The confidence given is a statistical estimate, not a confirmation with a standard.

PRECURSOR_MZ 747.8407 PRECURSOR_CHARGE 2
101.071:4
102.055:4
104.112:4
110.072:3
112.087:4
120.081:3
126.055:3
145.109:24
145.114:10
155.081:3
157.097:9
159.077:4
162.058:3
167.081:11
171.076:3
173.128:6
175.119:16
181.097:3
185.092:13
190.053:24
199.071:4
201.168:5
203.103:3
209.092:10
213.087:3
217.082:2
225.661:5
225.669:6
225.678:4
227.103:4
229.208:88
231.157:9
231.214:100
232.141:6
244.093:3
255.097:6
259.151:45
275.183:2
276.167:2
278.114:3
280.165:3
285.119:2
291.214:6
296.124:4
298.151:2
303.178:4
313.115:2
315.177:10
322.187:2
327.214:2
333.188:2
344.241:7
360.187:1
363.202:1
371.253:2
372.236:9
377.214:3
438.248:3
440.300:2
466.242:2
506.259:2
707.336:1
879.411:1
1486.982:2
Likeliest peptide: (+42.01)-M(+15.99)EPSLATGGSETTR (prob. 0.90)
Explained intensity: 13%
Source protein: Probable proton-coupled zinc antiporter SLC30A3 (Slc30a3, P97441)
Protein's organism: Mus musculus
Neutral mass: 1493.667 Da
Residues whose order the peaks leave open: E2-L5, A6-T7, G8-S10
Fragment annotation:
y(1): 175.119
y(2): 276.167
y(3): 377.214
y(4): 506.259
y(7): 707.336
y(9): 879.411
b(1): 190.053
y(3)-17: 360.187
b(2)-64: 255.097
a(1): 162.058
immonium E: 102.055
immonium R-17: 112.087

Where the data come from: The analysed material came from Mus musculus. The sample: strain: 129S1 background; material: striatal synaptosomes; itraq channels: wild type and Igf2 enhancer knockout striatum pools. The digest was prepared with trypsin. Acquired on Q Exactive.